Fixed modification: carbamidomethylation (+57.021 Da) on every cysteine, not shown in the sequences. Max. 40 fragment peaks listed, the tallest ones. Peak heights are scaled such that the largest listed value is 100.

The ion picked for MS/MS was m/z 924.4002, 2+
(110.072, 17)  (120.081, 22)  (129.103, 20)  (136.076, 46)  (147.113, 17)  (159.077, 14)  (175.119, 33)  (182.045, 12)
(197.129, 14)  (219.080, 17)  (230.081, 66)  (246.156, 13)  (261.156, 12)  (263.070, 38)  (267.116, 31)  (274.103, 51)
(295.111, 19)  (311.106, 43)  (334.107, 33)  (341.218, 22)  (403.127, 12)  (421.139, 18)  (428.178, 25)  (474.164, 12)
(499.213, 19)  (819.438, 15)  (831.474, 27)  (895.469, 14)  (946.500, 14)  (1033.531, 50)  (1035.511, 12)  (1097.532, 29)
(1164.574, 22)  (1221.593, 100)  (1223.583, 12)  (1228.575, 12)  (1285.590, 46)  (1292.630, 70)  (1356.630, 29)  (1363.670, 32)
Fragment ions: 175.119 is y1, 246.156 is y2, 895.469 is y7, 1097.532 is y9, 1228.575 is y10, 1285.590 is y11, 1356.630 is y12, 159.077 is b2, 274.103 is b3, 421.139 is b4, 831.474 is y7-CH4SO, 946.500 is y8-CH4SO, 1033.531 is y9-CH4SO, 1164.574 is y10-CH4SO, 1221.593 is y11-CH4SO, 1292.630 is y12-CH4SO, 1363.670 is y13-CH4SO, 403.127 is b4-H2O, 428.178 is b5-CH4SO, 474.164 is b5-H2O, 499.213 is b6-CH4SO, 334.107 is ADM(ox) internal, 120.081 is imm(F)
Top hit: SADM(ox)AAGMSDFELM(ox)LAR (prob. 0.99)
Formula: C75H122N20O28S3
Monoisotopic mass: 1846.7900 Da
Precursor error: -2.2 ppm
Matched intensity: 63%
Backbone bonds with an ion: 10 of 16
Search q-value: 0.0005
Observed mass: 1846.786 Da
Residues the ladder does not order: S1-A2, S9-D10, F11-L15

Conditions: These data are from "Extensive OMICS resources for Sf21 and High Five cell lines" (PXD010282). The study covers Spodoptera frugiperda and Trichoplusia ni. Sample conditions: strain: Sf21; material: cells; extract: tryptic peptides, high pH reversed-phase prefractionated; method: MaxQuant Andromeda peak list, HCD FTMS. Digestion of the proteins employed trypsin. Processing: isotope clusters collapsed and converted to charge 1; other peaks left as measured.